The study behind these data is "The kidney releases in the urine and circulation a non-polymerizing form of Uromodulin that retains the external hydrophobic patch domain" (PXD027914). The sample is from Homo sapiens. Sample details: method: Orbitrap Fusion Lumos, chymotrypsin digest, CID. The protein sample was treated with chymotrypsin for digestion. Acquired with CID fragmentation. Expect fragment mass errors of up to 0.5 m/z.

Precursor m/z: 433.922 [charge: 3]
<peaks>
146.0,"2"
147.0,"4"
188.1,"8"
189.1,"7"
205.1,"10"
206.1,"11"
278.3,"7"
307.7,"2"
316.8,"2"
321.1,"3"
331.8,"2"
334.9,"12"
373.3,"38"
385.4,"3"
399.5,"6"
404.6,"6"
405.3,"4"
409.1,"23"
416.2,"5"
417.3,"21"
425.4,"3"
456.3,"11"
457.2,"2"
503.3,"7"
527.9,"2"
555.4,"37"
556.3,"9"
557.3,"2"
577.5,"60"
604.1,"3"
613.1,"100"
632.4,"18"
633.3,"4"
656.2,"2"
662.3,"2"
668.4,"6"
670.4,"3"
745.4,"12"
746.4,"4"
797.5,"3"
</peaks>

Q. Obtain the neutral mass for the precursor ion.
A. The value is 1298.744 Da, the product of (m/z − 1.00728) and 3.

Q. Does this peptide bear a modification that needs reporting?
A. No.

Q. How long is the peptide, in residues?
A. Its length is 12 residues.

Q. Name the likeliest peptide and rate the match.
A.
1) KVDLVLEKEVAG (very strong)

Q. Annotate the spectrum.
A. 147.0 (y2+) | 503.3 (y5+) | 632.4 (y6+) | 316.8 (y6++) | 745.4 (y7+) | 373.3 (y7++) | 456.3 (b4+) | 555.4 (b5+) | 278.3 (b5++) | 668.4 (b6+) | 334.9 (b6++) | 797.5 (b7+) | 399.5 (b7++) | 577.5 (b10++) | 613.1 (b11++) | 409.1 (b11+++) | 457.2 (b4+ M+1) | 556.3 (b5+ M+1) | 633.3 (y6+ M+1) | 746.4 (y7+ M+1)

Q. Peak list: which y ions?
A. y2, y5, y6 and y7.

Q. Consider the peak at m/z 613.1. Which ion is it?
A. m/z 613.1 is b11++: the first 11 residues (KVDLVLEKEVA), charge 2+.

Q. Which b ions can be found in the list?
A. b4, b5, b6, b7, b10 and b11.